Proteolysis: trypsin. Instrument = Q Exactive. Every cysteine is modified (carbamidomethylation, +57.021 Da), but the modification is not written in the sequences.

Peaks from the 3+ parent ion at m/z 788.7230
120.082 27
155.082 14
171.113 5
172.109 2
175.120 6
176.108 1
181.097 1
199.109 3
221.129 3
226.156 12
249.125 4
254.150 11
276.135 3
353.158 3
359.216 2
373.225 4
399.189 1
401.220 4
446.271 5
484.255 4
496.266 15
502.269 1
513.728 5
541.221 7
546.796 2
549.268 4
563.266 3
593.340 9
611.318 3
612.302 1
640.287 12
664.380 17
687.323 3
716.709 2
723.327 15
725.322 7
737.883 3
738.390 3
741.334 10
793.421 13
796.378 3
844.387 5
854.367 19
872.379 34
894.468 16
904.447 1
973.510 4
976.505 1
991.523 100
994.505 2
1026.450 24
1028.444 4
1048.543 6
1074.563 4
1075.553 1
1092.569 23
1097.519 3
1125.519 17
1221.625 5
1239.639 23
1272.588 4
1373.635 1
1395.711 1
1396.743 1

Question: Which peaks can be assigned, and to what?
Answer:
mz,ion
175.120,y1
446.271,y4
593.340,y5
664.380,y6
793.421,y7
894.468,y8
991.523,y9
496.266,y9²⁺
1092.569,y10
546.796,y10²⁺
1239.639,y11
353.158,b4
541.221,b6
640.287,b7
741.334,b8
872.379,b9
1026.450,b11
513.728,b11²⁺
1125.519,b12
563.266,b12²⁺
1272.588,b13
1373.635,b14
687.323,b14²⁺
973.510,y9-H2O
1074.563,y10-H2O
1075.553,y10-NH3
1221.625,y11-H2O
611.318,y11-H2O²⁺
737.883,y14-H2O²⁺
738.390,y14-NH3²⁺
723.327,b8-H2O
854.367,b9-H2O
844.387,a9
1097.519,a12
155.082,int PG
171.113,int TP-CO
181.097,int TP-H2O
199.109,int TP
221.129,int FT-CO
249.125,int FT
254.150,int PGV
399.189,int PTEA
401.220,int PGVF
502.269,int PGVFT
120.082,Imm-F

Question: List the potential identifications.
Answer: AGSHGMVTMPGVFTPTEAFSAIR
How sure: 99%

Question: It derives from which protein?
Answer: 2-dehydro-3-deoxyphosphogalactonate aldolase, hypothetical (BruAb2_0295, Q579F5), residues 102 to 124.

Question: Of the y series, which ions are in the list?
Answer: y1, y4, y5, y6, y7, y8, y9, y10 and y11.

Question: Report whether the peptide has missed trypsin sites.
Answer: The peptide contains none.

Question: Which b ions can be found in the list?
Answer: b4, b6, b7, b8, b9, b11, b12, b13 and b14.